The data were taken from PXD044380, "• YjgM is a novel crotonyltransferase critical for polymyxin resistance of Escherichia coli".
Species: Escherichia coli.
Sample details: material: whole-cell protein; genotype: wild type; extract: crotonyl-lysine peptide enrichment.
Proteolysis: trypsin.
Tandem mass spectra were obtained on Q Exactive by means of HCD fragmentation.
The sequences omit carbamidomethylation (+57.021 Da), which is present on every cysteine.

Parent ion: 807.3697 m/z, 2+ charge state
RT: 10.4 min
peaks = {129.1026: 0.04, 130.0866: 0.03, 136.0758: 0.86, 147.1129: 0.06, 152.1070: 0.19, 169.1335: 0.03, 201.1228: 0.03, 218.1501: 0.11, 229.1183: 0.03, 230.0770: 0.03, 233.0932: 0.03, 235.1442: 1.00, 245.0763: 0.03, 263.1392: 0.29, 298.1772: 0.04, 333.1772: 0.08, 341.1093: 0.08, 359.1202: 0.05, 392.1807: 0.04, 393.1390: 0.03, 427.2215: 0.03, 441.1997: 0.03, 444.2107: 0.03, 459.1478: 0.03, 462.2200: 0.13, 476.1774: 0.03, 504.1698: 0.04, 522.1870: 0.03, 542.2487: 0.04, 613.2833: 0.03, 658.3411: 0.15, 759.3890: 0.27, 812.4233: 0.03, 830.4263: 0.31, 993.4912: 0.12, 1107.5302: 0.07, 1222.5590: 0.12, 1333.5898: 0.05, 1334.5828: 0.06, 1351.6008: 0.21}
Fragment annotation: 129.1026 is y1-H2O | 130.0866 is y1-NH3 | 136.0758 is imm(Y) | 147.1129 is y1 | 201.1228 is y2-NH3 | 218.1501 is y2 | 229.1183 is internal-VE | 230.0770 is internal-DN | 235.1442 is a2 | 245.0763 is internal-ED | 263.1392 is b2 | 298.1772 is internal-TK[Crotonyl] | 333.1772 is y3 | 341.1093 is internal-EDN-H2O | 359.1202 is internal-EDN | 392.1807 is b3 | 393.1390 is internal-DNY | 427.2215 is internal-TK[Crotonyl]E | 441.1997 is internal-K[Crotonyl]ED | 444.2107 is y4-H2O | 462.2200 is y4 | 522.1870 is internal-EDNY | 542.2487 is internal-TK[Crotonyl]ED | 658.3411 is y5 | 759.3890 is y6 | 812.4233 is y7-H2O | 830.4263 is y7 | 993.4912 is y8 | 1107.5302 is y9 | 1222.5590 is y10 | 1333.5898 is y11-H2O | 1334.5828 is y11-NH3 | 1351.6008 is y11
Putative peptide: YVEDNYATK[Crotonyl]EDAK (high, 99%)
Modified residues: crotonylation on K9
Theoretical neutral mass: 1612.7257 Da
Mass error: -0.5 ppm
Bond coverage: 11 of 12
Protein: Acetate kinase (ackA, P0A6A5)
Organism: Escherichia coli